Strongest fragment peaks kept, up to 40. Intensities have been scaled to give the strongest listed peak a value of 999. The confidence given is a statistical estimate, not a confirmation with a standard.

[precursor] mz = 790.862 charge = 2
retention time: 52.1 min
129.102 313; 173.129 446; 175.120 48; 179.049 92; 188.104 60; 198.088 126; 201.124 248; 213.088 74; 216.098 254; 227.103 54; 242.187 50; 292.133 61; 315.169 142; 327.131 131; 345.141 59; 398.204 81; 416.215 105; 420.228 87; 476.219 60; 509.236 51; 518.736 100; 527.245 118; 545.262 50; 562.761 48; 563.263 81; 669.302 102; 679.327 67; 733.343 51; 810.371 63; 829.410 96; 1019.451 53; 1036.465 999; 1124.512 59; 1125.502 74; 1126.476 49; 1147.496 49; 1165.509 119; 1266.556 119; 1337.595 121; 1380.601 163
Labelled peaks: 1036.465 is y8 | 173.129 is a2 | 129.102 is y1-18 | 216.098 is int(NT) | 201.124 is b2 | 1380.601 is y11 | 315.169 is b3 | 327.131 is int(NTE-18) | 198.088 is int(NT-18) | 1165.509 is y9 | 1266.556 is y10 | 527.245 is b5-18 | 416.215 is b4 | 518.736 is y8^2+ | 420.228 is y3 | 398.204 is b4-18 | 679.327 is y5 | 810.371 is y6 | 188.104 is int(NT-28) | 345.141 is int(NTE) | 227.103 is int(EP) | 242.187 is y2-18 | 545.262 is b5 | 1147.496 is y9-18
Top hit: TVNTEPEMMQC(cam)LK
ID confidence: near certain, 99%
Could also be: none
Modifications: carbamidomethylation on C11
Formula: C64H109N17O23S3
Cleavages seen: 7 of 12
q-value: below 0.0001
Measured neutral mass: 1579.709 Da

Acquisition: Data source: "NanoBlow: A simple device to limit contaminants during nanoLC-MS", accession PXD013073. Material from Mus musculus was analysed. Experimental condition: material: brain tryptic digest; dose: 100 ng peptide injected. Proteins were cut into peptides with trypsin. Setup: Q Exactive, HCD.